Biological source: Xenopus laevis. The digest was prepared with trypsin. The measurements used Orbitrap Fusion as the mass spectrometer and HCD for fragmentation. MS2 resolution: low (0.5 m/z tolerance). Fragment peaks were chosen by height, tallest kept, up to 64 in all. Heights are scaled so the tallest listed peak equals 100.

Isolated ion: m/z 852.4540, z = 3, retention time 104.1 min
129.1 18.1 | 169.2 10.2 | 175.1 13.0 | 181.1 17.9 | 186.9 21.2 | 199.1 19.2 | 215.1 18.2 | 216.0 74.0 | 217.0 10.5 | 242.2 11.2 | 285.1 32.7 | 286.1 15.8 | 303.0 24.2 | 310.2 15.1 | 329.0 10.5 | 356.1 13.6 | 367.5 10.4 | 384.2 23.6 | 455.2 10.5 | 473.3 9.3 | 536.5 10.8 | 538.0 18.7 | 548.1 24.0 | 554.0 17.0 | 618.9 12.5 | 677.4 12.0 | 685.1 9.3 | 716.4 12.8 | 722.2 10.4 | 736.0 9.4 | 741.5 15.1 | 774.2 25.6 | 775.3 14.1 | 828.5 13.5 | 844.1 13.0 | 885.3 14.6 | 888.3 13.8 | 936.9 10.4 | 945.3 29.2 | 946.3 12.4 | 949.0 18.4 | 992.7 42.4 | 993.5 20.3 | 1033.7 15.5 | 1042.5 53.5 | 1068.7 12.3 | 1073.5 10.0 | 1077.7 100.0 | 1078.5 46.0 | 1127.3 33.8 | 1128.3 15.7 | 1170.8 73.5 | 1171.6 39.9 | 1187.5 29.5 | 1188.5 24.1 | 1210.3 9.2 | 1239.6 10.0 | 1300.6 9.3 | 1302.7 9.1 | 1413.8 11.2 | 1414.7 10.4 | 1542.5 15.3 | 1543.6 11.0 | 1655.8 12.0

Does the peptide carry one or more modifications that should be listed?
Modifications to report: none.

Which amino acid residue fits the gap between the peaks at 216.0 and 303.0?
gap=87.0; residue=serine (S); residue mass=87.0

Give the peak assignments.
y1 175.1
y4 548.1
y5 677.4
y6 774.2
y7 888.3
y8 945.3
y9 1073.5
y10 1187.5
y11 1300.6
y12 1413.8
y14 1655.8
y14++ 828.5
y15++ 885.3
y16++ 949.0
y17++ 992.7
y18++ 1042.5
y19++ 1077.7
y20++ 1127.3
y21++ 1170.8
b2 216.0
b3 303.0
b13++ 685.1
y19-H2O++ 1068.7
b3-H2O 285.1
b5-H2O 455.2
y8++ or b5 473.3
y6 M+1 775.3
y8 M+1 946.3
y10 M+1 1188.5
y12 M+1 1414.7

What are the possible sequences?
1. SQSVAVSQLLELINKGNPEPFER | 0.99